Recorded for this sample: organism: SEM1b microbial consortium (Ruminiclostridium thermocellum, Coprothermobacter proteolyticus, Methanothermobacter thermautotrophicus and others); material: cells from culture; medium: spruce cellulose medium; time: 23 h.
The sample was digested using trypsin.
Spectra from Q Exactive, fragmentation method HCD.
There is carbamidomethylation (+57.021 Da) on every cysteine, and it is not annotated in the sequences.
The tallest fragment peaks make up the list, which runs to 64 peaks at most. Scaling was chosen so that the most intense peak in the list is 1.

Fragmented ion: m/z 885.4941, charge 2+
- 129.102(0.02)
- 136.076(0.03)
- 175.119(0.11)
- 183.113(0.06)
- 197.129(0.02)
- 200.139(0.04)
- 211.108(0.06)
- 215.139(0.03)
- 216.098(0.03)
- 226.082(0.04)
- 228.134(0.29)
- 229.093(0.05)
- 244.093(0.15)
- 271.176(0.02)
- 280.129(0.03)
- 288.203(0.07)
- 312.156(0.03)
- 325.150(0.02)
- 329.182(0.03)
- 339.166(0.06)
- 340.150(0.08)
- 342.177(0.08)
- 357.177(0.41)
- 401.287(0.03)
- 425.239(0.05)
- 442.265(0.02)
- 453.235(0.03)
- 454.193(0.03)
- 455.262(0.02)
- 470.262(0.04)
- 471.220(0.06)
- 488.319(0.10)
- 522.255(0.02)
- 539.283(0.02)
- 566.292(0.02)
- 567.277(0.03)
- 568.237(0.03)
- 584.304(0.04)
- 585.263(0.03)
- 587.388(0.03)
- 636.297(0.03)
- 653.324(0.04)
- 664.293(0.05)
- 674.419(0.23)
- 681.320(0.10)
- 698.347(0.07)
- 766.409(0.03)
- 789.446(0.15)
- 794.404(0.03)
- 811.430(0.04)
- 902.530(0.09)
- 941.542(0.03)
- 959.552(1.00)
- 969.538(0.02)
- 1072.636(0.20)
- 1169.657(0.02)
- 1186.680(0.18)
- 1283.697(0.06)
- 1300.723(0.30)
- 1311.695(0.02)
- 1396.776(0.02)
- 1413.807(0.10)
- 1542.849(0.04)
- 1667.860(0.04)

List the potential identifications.
INELNNIGLDSVSILR
Match confidence: 0.99

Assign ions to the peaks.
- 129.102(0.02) ?
- 136.076(0.03) ?
- 175.119(0.11) y1
- 183.113(0.06) ?
- 197.129(0.02) ?
- 200.139(0.04) a2
- 211.108(0.06) b2-NH3
- 215.139(0.03) ?
- 216.098(0.03) int(NE-CO)
- 226.082(0.04) int(NE-H2O)
- 228.134(0.29) b2
- 229.093(0.05) int(NN)
- 244.093(0.15) int(NE)
- 271.176(0.02) y2-NH3
- 280.129(0.03) ?
- 288.203(0.07) y2
- 312.156(0.03) ?
- 325.150(0.02) ?
- 329.182(0.03) a3
- 339.166(0.06) b3-H2O
- 340.150(0.08) b3-NH3
- 342.177(0.08) int(LNN)
- 357.177(0.41) b3
- 401.287(0.03) y3
- 425.239(0.05) ?
- 442.265(0.02) a4
- 453.235(0.03) b4-NH3
- 454.193(0.03) ?
- 455.262(0.02) int(LNNI)
- 470.262(0.04) b4
- 471.220(0.06) int(NELN)
- 488.319(0.10) y4
- 522.255(0.02) ?
- 539.283(0.02) ?
- 566.292(0.02) b5-H2O
- 567.277(0.03) b5-NH3
- 568.237(0.03) ?
- 584.304(0.04) b5
- 585.263(0.03) ?
- 587.388(0.03) y5
- 636.297(0.03) ?
- 653.324(0.04) ?
- 664.293(0.05) ?
- 674.419(0.23) y6
- 681.320(0.10) b6-NH3
- 698.347(0.07) b6
- 766.409(0.03) ?
- 789.446(0.15) y7
- 794.404(0.03) b7-NH3
- 811.430(0.04) b7
- 902.530(0.09) y8
- 941.542(0.03) y9-H2O
- 959.552(1.00) y9
- 969.538(0.02) ?
- 1072.636(0.20) y10
- 1169.657(0.02) y11-NH3
- 1186.680(0.18) y11
- 1283.697(0.06) y12-NH3
- 1300.723(0.30) y12
- 1311.695(0.02) ?
- 1396.776(0.02) y13-NH3
- 1413.807(0.10) y13
- 1542.849(0.04) y14
- 1667.860(0.04) ?

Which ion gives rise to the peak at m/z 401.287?
m/z 401.287 is assigned as y3, that is, the last 3 residues (ILR), charge 1+.

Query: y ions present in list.
y1, y2, y3, y4, y5, y6, y7, y8, y9, y10, y11, y12, y13 and y14.

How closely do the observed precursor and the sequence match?
Taking 885.4914 as the calculated m/z, the error equals +3.0 ppm.